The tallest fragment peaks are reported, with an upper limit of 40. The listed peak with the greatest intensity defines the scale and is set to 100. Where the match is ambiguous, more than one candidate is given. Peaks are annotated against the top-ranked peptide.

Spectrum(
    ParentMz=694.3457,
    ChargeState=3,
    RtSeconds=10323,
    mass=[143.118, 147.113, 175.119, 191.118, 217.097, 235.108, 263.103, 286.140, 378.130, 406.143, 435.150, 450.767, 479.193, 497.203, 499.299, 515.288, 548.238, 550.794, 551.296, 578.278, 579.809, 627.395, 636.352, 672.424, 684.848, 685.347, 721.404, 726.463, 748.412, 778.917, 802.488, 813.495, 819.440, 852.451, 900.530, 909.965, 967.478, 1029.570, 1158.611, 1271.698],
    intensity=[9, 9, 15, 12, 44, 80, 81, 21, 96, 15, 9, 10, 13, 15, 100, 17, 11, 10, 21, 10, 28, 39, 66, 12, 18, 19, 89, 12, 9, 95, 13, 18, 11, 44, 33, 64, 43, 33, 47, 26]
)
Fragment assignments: 175.12: y1, 499.30: y4, 627.40: y5, 726.46: y6, 813.50: y7, 900.53: y8, 450.77: y8++, 1029.57: y9, 515.29: y9++, 1158.61: y10, 579.81: y10++, 1271.70: y11, 636.35: y11++, 721.40: y13++, 778.92: y14++, 852.45: y15++, 909.97: y16++, 967.48: y17++, 263.10: b2, 378.13: b3, 235.11: a2, 286.14: int DGL, 435.15: int DFDG
Rank 1: FDDFDGLLEESSVKPVQR (secure)
Monoisotopic mass: 2080.0113 Da | Intensity explained: 81% | Bond coverage: 14 of 17 | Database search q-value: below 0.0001

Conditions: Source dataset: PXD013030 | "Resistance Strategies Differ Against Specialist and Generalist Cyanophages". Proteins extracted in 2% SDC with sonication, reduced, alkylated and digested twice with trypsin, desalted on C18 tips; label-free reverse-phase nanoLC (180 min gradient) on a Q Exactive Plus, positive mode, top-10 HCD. The sample: organism: Synechococcus; treatment: cyanophage infection. The digest was prepared with trypsin. Peptides were fragmented with HCD.